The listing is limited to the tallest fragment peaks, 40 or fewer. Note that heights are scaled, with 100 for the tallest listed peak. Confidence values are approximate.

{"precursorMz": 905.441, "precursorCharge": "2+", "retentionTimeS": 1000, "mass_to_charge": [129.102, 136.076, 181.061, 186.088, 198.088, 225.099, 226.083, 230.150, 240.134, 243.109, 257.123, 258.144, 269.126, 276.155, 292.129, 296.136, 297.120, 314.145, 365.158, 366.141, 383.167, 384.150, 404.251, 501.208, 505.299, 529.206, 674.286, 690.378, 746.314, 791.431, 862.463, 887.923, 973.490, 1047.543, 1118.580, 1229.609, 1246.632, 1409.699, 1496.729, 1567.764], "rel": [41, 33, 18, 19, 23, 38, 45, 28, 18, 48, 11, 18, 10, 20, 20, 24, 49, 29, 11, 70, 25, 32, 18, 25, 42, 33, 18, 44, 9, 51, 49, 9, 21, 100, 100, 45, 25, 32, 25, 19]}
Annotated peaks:
ion	m/z
y(2)	276.155
y(3)	404.251
y(4)	505.299
y(6)	690.378
y(7)	791.431
y(8)	862.463
y(10)	1047.543
y(11)	1118.580
y(12)	1246.632
y(13)	1409.699
y(14)	1496.729
y(15)	1567.764
b(2)	243.109
b(3)	314.145
y(1)-H2O	129.102
y(2)-H2O	258.144
y(9)-NH3	973.490
y(12)-NH3	1229.609
b(2)-H2O	225.099
b(2)-NH3	226.083
b(3)-H2O	296.136
b(3)-NH3	297.120
b(4)-H2O	383.167
b(4)-NH3	384.150
b(6)-H2O	674.286
b(7)-NH3	746.314
int NA	186.088
int TK	230.150
int QAG	257.123
int YQ	292.129
Y immonium	136.076
Proposed peptide: QNASYQAGQATGQTKEK
Match confidence: very strong
Modifications: none
Chemical formula: C74H120N24O29
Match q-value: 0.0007
Protein: AT3g02480/F16B3_11 (ABR, Q9M892)
Location: 5-21
Organism: Arabidopsis thaliana
Measured neutral mass: 1808.867 Da

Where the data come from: Sample organism: Arabidopsis thaliana. The sample: strain: Col-0; genotype: wild type; extract: heat-stable protein fraction. The enzyme used for digestion was trypsin. Instrument: Q Exactive HF; fragmentation: HCD.